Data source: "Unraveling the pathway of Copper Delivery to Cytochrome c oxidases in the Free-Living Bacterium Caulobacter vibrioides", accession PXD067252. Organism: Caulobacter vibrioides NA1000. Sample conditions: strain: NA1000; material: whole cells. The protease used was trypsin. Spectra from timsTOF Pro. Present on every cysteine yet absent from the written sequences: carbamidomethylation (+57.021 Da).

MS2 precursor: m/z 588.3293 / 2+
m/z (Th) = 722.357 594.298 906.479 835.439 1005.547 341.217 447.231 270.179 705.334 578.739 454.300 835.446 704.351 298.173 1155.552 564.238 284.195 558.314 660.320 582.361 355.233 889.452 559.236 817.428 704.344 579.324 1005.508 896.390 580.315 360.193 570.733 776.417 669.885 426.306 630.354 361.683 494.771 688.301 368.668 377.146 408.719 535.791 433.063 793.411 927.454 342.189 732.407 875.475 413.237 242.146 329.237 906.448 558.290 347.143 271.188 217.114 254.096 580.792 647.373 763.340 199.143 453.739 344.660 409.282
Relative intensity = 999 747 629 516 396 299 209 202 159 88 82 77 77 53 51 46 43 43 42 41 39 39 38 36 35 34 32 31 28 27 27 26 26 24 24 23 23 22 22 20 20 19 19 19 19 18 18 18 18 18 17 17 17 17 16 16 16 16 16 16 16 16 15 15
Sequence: AVVAIQFSNAR (confidence 99%)
Bonds covered: 7 of 10
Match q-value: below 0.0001
Protein match: DUF4139 domain-containing protein (CCNA_01090, A0A0H3C8L8)
Neutral mass: 1174.644 Da
Peak annotations: 722.357 = y6 | 594.298 = y5 | 906.479 = y8 | 835.439 = y7 | 1005.547 = y9 | 341.217 = b4 | 447.231 = y4 | 270.179 = b3 | 705.334 = y6-NH3 | 454.300 = b5 | 284.195 = internal-VAI | 582.361 = b6 | 889.452 = y8-NH3 | 817.428 = y7-H2O | 704.344 = y6-H2O | 579.324 = precursor-H2O^2+ | 360.193 = y3 | 426.306 = a5 | 361.683 = y6^2+ | 494.771 = y9-NH3^2+ | 342.189 = y3-H2O | 199.143 = internal-VV | 453.739 = y8^2+